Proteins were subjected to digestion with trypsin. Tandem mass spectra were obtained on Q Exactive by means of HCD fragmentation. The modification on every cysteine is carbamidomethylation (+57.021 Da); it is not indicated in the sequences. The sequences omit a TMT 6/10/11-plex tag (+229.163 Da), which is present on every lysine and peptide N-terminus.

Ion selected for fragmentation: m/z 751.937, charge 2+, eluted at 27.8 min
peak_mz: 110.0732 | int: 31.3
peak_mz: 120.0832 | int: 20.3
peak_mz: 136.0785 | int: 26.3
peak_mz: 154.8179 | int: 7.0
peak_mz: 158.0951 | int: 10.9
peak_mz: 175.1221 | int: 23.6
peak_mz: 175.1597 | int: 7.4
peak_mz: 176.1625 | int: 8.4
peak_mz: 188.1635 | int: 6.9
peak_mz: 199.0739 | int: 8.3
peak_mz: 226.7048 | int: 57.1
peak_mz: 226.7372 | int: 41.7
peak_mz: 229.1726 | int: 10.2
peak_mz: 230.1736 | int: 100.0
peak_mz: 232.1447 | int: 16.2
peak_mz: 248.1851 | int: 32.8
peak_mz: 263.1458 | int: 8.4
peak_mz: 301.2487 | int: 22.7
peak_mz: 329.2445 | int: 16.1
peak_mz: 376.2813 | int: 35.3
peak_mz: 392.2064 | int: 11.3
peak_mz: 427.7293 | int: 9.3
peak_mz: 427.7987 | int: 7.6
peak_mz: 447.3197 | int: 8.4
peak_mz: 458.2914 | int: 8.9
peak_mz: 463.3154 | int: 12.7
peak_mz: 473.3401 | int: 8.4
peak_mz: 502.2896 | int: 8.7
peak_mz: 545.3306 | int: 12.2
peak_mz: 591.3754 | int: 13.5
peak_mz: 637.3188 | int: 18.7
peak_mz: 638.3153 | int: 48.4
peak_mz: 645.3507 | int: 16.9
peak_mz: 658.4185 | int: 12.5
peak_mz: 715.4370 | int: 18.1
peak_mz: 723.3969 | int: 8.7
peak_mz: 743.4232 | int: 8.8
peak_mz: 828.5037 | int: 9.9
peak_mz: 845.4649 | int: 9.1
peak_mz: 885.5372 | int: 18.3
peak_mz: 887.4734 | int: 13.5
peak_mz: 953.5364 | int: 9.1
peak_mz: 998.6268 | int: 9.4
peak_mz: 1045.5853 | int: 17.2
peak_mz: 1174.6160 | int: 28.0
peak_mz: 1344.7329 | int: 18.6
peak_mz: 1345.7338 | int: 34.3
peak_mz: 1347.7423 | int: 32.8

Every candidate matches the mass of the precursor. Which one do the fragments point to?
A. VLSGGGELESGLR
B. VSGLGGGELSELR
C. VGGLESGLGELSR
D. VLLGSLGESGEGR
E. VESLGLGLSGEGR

Best fit: E
The b and y ion matches total 3 for A, 3 for B, 3 for C, 5 for D and 13 for E.

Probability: 99%
Fragment assignments:
158.10  y_1-NH3
175.12  y_1
230.17  intact tag
232.14  y_2
301.25  a_1
329.24  b_1
458.29  b_2
545.33  b_3
658.42  b_4
715.44  b_5
743.42  prec-NH3²⁺
828.50  b_6
845.46  y_9
885.54  b_7
998.63  b_8
1045.59  y_11
1174.62  y_12